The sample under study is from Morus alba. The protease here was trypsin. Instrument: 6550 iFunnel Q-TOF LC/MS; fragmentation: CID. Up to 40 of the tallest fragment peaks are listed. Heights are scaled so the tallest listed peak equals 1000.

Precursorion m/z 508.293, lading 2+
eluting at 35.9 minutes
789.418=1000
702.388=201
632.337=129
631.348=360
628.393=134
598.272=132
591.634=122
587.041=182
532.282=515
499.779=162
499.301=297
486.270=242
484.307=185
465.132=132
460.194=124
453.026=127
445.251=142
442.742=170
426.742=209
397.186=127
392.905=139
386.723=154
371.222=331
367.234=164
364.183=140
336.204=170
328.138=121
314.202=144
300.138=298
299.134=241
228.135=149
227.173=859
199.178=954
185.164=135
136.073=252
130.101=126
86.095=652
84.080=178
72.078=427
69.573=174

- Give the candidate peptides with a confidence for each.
  * LLSAVSGVNR, probability 0.90

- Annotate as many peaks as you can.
  72.078 = immonium V; 86.095 = immonium L/I; 199.178 = a2+; 227.173 = b2+; 314.202 = b3+; 367.234 = b4-H2O+; 442.742 = y9-H2O++; 445.251 = y4+; 484.307 = b5+; 499.301 = parent-H2O++; 499.779 = parent-NH3++; 532.282 = y5+; 631.348 = y6+; 702.388 = y7+; 789.418 = y8+

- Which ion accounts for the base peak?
  The peak at m/z 789.418 comes from y8+, that is, the last 8 residues (SAVSGVNR), charge 1+.